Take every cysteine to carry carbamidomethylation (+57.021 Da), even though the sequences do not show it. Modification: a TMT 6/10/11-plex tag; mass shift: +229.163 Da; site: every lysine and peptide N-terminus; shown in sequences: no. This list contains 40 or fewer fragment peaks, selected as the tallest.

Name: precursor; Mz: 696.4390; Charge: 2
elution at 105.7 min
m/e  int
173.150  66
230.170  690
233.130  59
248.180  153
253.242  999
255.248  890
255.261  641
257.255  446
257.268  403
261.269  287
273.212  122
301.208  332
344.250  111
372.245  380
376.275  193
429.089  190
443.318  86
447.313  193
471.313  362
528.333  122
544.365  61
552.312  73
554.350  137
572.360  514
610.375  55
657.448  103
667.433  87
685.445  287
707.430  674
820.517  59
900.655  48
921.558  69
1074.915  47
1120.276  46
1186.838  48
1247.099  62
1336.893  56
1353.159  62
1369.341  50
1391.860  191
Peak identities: 376.28 = y_1+, 447.31 = y_2+, 610.38 = y_3+, 707.43 = y_4+, 820.52 = y_5+, 921.56 = y_6+, 301.21 = b_1+, 372.25 = b_2+, 471.31 = b_3+, 572.36 = b_4+, 685.45 = b_5+, 554.35 = b_4-H2O+, 667.43 = b_5-H2O+, 273.21 = a_1+, 344.25 = a_2+, 443.32 = a_3+, 544.37 = a_4+, 657.45 = a_5+, 1391.86 = precursor+, 230.17 = cleaved tag
Top hit: AAVTLPYAK (firm, 99%)
Modified residues: only the fixed ones
Backbone bonds with an ion: 8 of 8
Neutral mass: 1390.863 Da

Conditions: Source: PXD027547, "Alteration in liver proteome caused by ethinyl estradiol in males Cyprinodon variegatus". Sample organism: Cyprinodon variegatus. Recorded for this sample: run type: fraction series; material: liver; sex: male; TMT mix: 5 ethinyl estradiol 100 ng/L pools and 5 solvent control (DMSO) pools; time: 7 days exposure. Peptides were produced with trypsin as the protease. Analysis was carried out on LTQ Orbitrap Elite.